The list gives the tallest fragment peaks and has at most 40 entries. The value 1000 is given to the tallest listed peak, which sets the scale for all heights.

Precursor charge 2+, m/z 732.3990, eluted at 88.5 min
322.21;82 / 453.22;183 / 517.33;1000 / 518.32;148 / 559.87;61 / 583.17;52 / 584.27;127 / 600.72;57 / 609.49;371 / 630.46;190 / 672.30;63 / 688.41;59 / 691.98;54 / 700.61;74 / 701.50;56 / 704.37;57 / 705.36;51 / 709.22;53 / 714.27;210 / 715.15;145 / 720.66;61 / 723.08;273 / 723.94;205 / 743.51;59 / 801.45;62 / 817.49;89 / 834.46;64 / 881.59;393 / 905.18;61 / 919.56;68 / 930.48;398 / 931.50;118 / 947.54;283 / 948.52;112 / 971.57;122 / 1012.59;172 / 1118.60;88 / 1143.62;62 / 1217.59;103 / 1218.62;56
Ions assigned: 517.33 y5, 630.46 y6, 743.51 y7, 971.57 y9, 1118.60 y10, 559.87 y10(2+), 1217.59 y11, 609.49 y11(2+), 834.46 b7, 947.54 b8, 1218.62 b11, 704.37 b6-NH3, 817.49 b7-NH3, 930.48 b8-NH3, 919.56 a8, 518.32 y5 iso1, 931.50 b8-NH3 iso1, 948.52 b8 iso1
Match: FVVM[Oxidation]NNLLPSSVK
Probability correct: 99%
Calculated mass: 1462.7854 Da; Matched intensity: 57%; Measured neutral mass: 1462.783 Da; Residues the ladder does not order: F1-V2, P9-S11, V12-K13

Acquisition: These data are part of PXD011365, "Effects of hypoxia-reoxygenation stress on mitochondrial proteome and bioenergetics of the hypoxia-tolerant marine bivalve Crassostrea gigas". Sample origin: Magallana gigas. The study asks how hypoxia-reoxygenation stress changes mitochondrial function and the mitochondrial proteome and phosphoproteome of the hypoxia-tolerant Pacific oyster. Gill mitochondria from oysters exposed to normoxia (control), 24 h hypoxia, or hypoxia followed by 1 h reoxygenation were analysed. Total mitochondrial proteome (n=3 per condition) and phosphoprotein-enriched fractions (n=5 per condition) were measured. Conditions of this sample: material: gill mitochondria; extract: phosphoprotein-enriched mitochondrial proteins. Proteins were cut into peptides with trypsin. Precursors were fragmented using CID. Fragment tolerance: 0.5 m/z.